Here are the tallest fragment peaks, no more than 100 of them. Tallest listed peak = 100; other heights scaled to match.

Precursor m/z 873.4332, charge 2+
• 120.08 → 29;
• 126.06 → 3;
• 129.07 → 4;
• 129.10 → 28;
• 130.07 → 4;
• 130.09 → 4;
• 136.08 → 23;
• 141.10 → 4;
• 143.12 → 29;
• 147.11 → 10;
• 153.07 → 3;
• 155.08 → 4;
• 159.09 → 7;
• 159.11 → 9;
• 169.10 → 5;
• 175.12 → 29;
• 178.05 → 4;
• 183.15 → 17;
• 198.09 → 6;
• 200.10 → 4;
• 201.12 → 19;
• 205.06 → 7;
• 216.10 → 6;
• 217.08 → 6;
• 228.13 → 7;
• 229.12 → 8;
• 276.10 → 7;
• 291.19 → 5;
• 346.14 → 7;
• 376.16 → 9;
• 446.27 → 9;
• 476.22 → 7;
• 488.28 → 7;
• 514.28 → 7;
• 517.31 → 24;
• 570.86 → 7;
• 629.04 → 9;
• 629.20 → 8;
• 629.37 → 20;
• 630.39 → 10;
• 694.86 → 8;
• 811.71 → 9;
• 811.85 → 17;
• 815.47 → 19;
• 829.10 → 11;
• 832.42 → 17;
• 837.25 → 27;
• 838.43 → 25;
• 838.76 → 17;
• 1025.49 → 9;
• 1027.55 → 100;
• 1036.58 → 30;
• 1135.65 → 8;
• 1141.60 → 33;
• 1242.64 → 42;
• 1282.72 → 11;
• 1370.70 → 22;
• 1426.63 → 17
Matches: {"DIM(ox)GATNPDNALAGTLR": "very high, 99%"}
Formula: C71H120N22O27S
Monoisotopic mass: 1744.8414 Da
Explained intensity: 40%
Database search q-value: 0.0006
Measured neutral mass: 1744.852 Da
Stretches of unproven order: D1-I2, G4-A5, P8-D9, N10-A11, G14-L16
Labelled peaks: 175.12 y1+, 201.12 a2+, 229.12 b2+, 276.10 int(M(ox)GA), 376.16 b3+, 446.27 y4+, 514.28 y10++, 517.31 y5+, 630.39 y6+, 815.47 y8+, 1027.55 y10+, 1141.60 y11+, 1242.64 y12+, 1370.70 y14+

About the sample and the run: The protein sample was treated with trypsin for digestion. Spectra from Q Exactive HF, fragmentation method HCD.